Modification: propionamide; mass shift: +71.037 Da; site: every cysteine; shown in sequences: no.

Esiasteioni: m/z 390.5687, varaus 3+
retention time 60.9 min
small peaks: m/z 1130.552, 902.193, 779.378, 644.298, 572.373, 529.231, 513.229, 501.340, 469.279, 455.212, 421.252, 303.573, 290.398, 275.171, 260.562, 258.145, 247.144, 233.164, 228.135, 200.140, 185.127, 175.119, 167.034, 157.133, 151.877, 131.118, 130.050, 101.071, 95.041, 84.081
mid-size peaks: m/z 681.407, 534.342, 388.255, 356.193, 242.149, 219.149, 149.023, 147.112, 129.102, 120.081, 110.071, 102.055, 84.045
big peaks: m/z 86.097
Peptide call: IQNLEALLQK, probability 0.99
Modifications: none
Error: +2.3 ppm
Backbone bonds with an ion: 8 of 9
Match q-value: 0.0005
Protein's organism: Bos taurus
Order taken from the database: I1-Q2
Ions assigned:
Imm-E-H2O 84.045
Imm-K-NH3 84.081
Imm-L/I 86.097
Imm-Q 101.071
Imm-E 102.055
y1-H2O 129.102
y1 147.112
b2 242.149
y2-NH3 258.145
y2 275.171
b3 356.193
y3 388.255
b4 469.279
y4 501.340
y5 572.373

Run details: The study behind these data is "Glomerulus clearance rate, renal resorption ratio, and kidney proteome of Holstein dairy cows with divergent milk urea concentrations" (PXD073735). Organism(s): Bos taurus. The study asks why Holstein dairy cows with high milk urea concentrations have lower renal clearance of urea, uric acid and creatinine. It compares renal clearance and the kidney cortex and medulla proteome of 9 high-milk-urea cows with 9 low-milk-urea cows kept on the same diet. Sample details: strain: German Holstein; material: kidney cortex and medulla; medium: total mixed ration, 15% crude protein. The enzyme used for digestion was trypsin. Instrument of acquisition: Q Exactive HF.